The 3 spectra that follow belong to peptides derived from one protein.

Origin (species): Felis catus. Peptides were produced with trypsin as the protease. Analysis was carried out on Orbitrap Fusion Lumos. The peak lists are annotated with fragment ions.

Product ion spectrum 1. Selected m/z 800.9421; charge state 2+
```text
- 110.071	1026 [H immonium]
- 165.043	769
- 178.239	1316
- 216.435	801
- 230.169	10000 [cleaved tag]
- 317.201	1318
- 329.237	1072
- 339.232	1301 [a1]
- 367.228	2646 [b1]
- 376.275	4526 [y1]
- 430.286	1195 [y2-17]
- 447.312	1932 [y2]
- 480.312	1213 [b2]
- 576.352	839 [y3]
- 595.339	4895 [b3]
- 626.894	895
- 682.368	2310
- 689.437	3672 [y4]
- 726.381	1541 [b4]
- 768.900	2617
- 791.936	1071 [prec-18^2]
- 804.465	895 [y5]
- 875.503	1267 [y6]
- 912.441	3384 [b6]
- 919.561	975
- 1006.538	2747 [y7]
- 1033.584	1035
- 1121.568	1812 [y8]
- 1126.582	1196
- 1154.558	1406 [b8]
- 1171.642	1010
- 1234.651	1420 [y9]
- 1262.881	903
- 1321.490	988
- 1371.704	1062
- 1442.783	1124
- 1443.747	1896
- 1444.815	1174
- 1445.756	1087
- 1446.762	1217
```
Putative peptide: (tmt)-HLDMADLEAK(tmt)
Est. probability: 99%

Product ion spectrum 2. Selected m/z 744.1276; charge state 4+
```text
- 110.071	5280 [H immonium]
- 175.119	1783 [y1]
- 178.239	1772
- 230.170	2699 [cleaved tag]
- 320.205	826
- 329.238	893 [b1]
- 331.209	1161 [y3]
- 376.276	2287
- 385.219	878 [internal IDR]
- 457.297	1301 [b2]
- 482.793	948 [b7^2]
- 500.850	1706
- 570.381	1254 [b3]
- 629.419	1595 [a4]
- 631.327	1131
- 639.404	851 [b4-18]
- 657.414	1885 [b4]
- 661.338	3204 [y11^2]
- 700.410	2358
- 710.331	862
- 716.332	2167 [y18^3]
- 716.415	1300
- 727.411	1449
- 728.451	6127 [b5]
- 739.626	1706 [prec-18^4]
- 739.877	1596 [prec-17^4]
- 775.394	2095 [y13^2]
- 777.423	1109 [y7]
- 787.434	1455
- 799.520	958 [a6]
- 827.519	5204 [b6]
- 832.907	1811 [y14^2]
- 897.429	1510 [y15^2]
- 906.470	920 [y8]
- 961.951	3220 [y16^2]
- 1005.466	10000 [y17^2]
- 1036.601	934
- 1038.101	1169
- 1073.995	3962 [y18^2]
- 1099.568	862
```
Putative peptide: (tmt)-VQISAVHSEEDIDRC(cam)VEAFVEVGR
Est. probability: 99%

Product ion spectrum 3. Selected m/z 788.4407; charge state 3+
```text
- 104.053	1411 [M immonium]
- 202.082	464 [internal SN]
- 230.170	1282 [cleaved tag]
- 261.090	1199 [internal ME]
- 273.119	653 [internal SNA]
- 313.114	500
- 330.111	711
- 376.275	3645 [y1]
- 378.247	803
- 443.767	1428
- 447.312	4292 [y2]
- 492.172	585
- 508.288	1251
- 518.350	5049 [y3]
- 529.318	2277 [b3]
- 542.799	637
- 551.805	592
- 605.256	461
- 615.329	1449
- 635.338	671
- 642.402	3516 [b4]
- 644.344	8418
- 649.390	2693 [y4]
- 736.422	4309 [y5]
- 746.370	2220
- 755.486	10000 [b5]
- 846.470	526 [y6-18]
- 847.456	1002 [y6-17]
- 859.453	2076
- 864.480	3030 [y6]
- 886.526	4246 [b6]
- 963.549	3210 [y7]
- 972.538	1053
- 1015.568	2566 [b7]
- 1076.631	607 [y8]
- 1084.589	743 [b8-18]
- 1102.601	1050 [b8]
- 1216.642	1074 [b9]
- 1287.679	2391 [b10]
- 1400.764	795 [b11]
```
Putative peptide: (tmt)-ALDLLMESNAIVQSMAAK(tmt)
Est. probability: 99%

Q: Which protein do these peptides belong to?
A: Aminotransferase class I/classII large domain-containing protein (GCAT, A0ABI8A3Y7).

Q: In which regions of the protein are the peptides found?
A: HLDMADLEAK (178-187), ALDLLMESNAIVQSMAAK (309-326), VQISAVHSEEDIDRCVEAFVEVGR (390-413).

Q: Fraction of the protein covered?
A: That is 52 of 419 residues, so 12%.